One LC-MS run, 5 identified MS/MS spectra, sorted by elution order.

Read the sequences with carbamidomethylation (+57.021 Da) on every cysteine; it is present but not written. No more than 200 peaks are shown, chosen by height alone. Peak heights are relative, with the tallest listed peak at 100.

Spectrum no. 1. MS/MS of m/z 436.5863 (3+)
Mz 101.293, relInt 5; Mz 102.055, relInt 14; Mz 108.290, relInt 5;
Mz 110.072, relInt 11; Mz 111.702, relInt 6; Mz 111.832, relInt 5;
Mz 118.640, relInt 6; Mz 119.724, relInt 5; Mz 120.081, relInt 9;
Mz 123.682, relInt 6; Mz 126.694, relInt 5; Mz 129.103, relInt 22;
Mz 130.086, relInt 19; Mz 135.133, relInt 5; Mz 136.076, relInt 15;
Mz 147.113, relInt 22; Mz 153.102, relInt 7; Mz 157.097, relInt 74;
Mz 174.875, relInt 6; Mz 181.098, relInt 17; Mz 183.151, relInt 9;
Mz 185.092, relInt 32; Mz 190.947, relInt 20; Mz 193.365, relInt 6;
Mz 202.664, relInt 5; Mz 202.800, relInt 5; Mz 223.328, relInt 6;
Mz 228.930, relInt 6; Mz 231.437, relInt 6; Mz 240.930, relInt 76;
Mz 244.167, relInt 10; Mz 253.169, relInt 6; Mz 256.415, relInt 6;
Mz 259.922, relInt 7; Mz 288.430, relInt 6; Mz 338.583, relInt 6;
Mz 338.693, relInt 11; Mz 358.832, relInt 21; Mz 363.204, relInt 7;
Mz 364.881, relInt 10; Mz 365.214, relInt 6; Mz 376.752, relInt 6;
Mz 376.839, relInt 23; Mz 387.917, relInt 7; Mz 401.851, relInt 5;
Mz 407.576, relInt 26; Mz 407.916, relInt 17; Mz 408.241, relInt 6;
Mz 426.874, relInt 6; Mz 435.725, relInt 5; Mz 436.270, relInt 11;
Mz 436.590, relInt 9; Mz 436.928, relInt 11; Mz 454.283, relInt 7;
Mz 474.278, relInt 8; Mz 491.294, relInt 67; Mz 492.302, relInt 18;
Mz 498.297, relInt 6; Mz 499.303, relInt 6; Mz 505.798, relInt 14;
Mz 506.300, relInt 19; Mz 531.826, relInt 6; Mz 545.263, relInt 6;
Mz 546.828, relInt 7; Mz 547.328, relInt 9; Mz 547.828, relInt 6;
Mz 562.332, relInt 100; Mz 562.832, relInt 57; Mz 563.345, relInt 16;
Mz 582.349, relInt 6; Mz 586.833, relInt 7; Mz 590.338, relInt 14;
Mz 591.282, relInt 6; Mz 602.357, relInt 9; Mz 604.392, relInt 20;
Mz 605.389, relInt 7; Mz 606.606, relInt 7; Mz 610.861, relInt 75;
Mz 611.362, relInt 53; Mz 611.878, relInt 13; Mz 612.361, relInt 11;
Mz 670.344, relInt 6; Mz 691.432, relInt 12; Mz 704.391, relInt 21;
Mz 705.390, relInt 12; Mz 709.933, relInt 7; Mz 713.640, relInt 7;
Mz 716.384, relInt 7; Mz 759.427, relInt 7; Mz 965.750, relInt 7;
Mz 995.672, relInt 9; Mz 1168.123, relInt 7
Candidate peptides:
1) SPIRYSITRSK (99%)
Chemical formula: C57H98N18O17
Explained intensity: 42%
Protein: Cadherin-19 (CDH19, Q9H159)
Location: 402-412
Peak annotations:
| m/z | ion |
|---|---|
| 147.113 | y1 |
| 491.294 | y4 |
| 562.332 | y9^2 |
| 610.861 | y10^2 |
| 407.576 | y10^3 |
| 185.092 | b2 |
| 129.103 | y1-H2O |
| 130.086 | y1-NH3 |
| 157.097 | a2 |
| 136.076 | Y immonium |
| 562.832 | y9^2 isotope |
| 611.362 | y10^2 isotope |

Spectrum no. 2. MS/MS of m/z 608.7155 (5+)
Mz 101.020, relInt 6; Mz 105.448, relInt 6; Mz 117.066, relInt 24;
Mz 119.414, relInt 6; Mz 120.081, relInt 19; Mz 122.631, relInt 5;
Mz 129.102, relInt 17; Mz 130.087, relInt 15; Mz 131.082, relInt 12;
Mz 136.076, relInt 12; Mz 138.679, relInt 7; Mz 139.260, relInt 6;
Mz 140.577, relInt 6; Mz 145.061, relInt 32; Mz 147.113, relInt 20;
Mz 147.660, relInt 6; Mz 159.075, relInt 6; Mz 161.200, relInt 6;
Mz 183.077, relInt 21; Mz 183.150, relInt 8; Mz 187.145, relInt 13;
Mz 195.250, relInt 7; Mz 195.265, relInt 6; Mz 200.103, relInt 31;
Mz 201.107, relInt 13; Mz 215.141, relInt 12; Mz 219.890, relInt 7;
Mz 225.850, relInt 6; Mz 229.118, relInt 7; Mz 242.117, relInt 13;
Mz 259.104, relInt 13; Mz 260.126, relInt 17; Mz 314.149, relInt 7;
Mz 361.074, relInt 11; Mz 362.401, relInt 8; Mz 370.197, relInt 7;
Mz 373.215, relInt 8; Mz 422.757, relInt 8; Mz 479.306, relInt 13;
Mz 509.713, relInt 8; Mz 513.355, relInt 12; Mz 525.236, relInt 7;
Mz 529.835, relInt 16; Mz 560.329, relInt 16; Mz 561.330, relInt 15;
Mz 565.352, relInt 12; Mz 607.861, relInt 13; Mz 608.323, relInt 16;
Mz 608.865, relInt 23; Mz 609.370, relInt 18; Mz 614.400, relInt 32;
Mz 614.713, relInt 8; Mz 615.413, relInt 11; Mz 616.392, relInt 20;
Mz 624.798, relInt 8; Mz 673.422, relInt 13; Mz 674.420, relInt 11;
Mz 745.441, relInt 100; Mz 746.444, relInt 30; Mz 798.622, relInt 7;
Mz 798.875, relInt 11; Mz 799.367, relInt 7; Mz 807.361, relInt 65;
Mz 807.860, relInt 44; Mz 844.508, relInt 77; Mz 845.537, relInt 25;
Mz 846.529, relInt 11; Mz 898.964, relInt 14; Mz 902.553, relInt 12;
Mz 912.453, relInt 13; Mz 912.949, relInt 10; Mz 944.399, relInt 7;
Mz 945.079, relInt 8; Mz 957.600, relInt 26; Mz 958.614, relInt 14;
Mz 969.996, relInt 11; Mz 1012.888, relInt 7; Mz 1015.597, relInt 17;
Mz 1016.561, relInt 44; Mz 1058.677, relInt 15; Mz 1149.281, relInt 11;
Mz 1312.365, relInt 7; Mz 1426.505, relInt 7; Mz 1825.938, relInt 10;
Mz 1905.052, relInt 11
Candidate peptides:
1) SGNEGREFYMRQTGPISATLVMTRPIK (90%)
Chemical formula: C131H215N39O40S2
Explained intensity: 48%
Protein: Fibulin-5 (FBLN5, Q9UBX5)
Location: 385-411
Peak annotations:
| m/z | ion |
|---|---|
| 147.113 | y1 |
| 513.355 | y4 |
| 614.400 | y5 |
| 745.441 | y6 |
| 844.508 | y7 |
| 422.757 | y7^2 |
| 957.600 | y8 |
| 479.306 | y8^2 |
| 145.061 | b2 |
| 259.104 | b3 |
| 807.361 | b14^2 |
| 129.102 | y1-H2O |
| 130.087 | y1-NH3 |
| 117.066 | a2 |
| 131.082 | int(TG-CO) |
| 159.075 | int(TG) |
| 187.145 | int(TL-CO) |
| 215.141 | int(TL) |
| 242.117 | int(SAT-H2O) |
| 260.126 | int(SAT) |
| 120.081 | F immonium |
| 136.076 | Y immonium |
| 746.444 | y6 isotope |
| 807.860 | b14^2 isotope |

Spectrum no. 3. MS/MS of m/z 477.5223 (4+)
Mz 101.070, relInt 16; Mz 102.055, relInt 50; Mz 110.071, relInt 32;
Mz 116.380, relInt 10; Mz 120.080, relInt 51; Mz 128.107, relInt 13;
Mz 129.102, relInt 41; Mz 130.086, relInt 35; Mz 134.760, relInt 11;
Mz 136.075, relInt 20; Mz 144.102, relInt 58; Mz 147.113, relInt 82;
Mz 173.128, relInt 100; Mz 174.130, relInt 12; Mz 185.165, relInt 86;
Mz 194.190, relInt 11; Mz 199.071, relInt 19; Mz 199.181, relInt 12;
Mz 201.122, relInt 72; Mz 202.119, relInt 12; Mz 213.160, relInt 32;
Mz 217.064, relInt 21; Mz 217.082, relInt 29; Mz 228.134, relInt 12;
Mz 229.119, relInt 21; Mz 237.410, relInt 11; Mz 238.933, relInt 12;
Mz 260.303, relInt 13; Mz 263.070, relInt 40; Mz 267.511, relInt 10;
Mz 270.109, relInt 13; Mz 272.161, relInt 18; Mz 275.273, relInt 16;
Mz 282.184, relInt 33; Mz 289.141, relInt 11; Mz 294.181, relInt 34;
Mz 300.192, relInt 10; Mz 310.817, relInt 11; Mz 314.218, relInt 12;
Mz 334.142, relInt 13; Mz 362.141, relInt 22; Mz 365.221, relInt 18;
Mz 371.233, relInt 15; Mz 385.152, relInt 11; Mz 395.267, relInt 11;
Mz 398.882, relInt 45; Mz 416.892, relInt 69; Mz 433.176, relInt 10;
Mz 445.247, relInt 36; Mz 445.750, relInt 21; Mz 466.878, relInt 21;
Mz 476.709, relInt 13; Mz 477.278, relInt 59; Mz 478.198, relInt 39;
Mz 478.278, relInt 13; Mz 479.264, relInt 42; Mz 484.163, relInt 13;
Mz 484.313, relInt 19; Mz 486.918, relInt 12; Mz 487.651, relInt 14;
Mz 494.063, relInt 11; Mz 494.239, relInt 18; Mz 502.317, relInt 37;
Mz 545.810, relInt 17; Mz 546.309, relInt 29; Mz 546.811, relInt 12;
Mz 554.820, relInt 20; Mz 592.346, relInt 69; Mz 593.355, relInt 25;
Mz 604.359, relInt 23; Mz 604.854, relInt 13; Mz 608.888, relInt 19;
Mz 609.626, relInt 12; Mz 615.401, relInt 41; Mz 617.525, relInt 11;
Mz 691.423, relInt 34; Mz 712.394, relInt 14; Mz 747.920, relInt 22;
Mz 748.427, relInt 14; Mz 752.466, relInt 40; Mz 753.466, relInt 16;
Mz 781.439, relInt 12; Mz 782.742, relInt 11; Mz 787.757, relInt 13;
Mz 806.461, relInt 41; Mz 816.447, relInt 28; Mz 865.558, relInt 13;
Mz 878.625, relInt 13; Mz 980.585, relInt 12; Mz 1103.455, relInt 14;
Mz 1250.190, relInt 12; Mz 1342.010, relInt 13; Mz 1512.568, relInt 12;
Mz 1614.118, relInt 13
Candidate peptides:
1) LVSLASEVQDLHLAQRK (99%)
Chemical formula: C83H143N25O26
Explained intensity: 35%
Protein: Membrane-bound acylglycerophosphatidylinositol O-acyltransferase MBOAT7 (MBOAT7, Q96N66)
Location: 112-128
Peak annotations:
| m/z | ion |
|---|---|
| 147.113 | y1 |
| 502.317 | y4 |
| 615.401 | y5 |
| 752.466 | y6 |
| 865.558 | y7 |
| 980.585 | y8 |
| 554.820 | y9^2 |
| 604.359 | y10^2 |
| 712.394 | y12^2 |
| 747.920 | y13^2 |
| 213.160 | b2 |
| 300.192 | b3 |
| 484.313 | b5 |
| 130.086 | y1-NH3 |
| 545.810 | y9-H2O^2 |
| 546.309 | y9-NH3^2 |
| 282.184 | b3-H2O |
| 395.267 | b4-H2O |
| 781.439 | b8-H2O |
| 185.165 | a2 |
| 272.161 | int(SLA) |
| 371.233 | int(VSLA) |
| 479.264 | int(DLHL) |
| 494.239 | int(QDLH) |
| 101.070 | Q immonium |
| 102.055 | E immonium |
| 110.071 | H immonium |
| 546.811 | y9-NH3^2 isotope |
| 748.427 | y13^2 isotope |
| 753.466 | y6 isotope |

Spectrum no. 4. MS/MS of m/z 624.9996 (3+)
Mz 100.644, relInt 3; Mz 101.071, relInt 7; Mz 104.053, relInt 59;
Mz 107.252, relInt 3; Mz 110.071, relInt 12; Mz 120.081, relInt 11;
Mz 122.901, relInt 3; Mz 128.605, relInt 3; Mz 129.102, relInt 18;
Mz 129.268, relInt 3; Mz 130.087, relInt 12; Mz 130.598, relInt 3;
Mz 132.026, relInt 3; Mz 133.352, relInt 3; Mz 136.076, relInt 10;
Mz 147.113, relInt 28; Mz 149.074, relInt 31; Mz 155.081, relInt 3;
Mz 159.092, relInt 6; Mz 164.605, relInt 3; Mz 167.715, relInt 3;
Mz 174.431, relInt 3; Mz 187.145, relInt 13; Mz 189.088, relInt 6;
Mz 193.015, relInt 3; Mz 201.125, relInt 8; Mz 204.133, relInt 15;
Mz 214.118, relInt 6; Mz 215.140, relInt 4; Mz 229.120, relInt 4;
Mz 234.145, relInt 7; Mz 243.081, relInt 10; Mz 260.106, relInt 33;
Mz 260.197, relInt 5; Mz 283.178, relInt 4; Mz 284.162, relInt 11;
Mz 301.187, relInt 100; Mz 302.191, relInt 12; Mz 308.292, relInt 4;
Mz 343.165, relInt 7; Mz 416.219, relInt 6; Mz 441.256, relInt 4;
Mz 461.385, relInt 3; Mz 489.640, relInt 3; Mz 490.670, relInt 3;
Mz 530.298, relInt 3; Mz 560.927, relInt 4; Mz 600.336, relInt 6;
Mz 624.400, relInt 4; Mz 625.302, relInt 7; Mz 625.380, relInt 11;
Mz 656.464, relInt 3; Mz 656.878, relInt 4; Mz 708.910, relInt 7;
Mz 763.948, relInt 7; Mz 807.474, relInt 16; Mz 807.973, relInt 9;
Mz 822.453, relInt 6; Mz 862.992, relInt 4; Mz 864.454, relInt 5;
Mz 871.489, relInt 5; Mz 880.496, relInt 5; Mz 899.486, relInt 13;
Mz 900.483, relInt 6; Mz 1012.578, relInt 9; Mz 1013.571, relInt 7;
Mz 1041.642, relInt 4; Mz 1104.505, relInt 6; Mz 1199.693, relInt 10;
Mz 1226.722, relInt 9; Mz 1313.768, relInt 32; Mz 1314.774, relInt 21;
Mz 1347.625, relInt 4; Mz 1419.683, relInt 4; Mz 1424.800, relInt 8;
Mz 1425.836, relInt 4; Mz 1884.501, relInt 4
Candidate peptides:
1) MQSTLISAARDLGLDPGK (90%)
Chemical formula: C79H137N23O27S
Explained intensity: 48%
Protein: DNA mismatch repair protein Msh2 (MSH2, P43246)
Location: 492-509
Peak annotations:
| m/z | ion |
|---|---|
| 147.113 | y1 |
| 204.133 | y2 |
| 301.187 | y3 |
| 416.219 | y4 |
| 871.489 | y17^2 |
| 260.106 | b2 |
| 129.102 | y1-H2O |
| 130.087 | y1-NH3 |
| 283.178 | y3-H2O |
| 284.162 | y3-NH3 |
| 243.081 | b2-NH3 |
| 155.081 | int(PG) |
| 187.145 | int(TL-CO) |
| 189.088 | int(ST) |
| 201.125 | int(IS) |
| 215.140 | int(TL) |
| 229.120 | int(DL) |
| 101.071 | Q immonium |
| 104.053 | M immonium |
| 302.191 | y3 isotope |

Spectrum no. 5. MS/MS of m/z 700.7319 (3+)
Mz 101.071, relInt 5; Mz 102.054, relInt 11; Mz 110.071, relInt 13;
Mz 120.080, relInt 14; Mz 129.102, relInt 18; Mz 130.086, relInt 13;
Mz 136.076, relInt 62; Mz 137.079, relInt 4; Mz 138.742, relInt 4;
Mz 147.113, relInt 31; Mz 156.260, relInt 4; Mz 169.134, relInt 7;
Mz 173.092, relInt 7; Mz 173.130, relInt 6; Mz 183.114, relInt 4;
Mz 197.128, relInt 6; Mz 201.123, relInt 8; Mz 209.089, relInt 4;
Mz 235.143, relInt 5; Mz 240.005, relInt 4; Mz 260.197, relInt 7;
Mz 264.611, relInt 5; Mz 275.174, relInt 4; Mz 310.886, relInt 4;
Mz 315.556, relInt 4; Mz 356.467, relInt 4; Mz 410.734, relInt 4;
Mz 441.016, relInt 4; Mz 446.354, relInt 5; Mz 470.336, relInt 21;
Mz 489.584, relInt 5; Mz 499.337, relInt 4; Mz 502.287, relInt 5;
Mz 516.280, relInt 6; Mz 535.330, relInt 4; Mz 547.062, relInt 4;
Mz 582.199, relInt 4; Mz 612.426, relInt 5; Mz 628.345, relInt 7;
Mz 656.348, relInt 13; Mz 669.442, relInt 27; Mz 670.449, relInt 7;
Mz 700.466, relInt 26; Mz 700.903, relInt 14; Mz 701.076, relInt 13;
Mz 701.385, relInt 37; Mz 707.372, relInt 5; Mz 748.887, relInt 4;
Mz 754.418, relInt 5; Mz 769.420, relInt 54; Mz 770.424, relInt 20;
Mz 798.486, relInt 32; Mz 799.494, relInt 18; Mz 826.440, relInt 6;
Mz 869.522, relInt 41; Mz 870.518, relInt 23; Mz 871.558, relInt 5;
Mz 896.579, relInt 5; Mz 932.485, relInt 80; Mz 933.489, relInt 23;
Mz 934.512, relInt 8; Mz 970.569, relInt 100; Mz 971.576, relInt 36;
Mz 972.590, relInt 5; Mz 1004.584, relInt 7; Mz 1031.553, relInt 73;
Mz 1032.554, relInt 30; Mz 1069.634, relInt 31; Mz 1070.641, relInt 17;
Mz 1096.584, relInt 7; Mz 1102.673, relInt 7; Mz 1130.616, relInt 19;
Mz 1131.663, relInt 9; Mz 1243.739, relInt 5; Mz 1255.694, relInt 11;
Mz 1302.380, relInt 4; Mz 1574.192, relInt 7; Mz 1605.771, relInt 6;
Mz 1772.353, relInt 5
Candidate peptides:
1) (ac)-NTRLEIYVVTAEGLRPVK (99%)
Chemical formula: C94H158N26O28
Explained intensity: 70%
Protein: DNA damage-binding protein 1 (DDB1, Q16531)
Location: 36-53
Peak annotations:
| m/z | ion |
|---|---|
| 147.113 | y1 |
| 499.337 | y4 |
| 612.426 | y5 |
| 669.442 | y6 |
| 798.486 | y7 |
| 869.522 | y8 |
| 970.569 | y9 |
| 1069.634 | y10 |
| 535.330 | y10^2 |
| 769.420 | b6 |
| 932.485 | b7 |
| 1031.553 | b8 |
| 516.280 | b8^2 |
| 1130.616 | b9 |
| 129.102 | y1-H2O |
| 130.086 | y1-NH3 |
| 707.372 | b12-H2O^2 |
| 169.134 | int(PV-CO) |
| 173.092 | int(TA) |
| 173.130 | int(VT-CO) |
| 183.114 | int(VT-H2O) |
| 197.128 | int(PV) |
| 201.123 | int(VT) |
| 102.054 | E immonium |
| 136.076 | Y immonium |
| 137.079 | Y immonium isotope |
| 670.449 | y6 isotope |
| 770.424 | b6 isotope |
| 799.494 | y7 isotope |
| 870.518 | y8 isotope |
| 933.489 | b7 isotope |
| 971.576 | y9 isotope |
| 1032.554 | b8 isotope |
| 1070.641 | y10 isotope |

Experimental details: The sample analysed here came from Homo sapiens. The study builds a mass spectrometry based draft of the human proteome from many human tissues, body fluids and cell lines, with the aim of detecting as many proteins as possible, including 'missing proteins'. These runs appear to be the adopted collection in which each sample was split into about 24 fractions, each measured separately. Proteins were cut into peptides with trypsin. Fragmentation: HCD.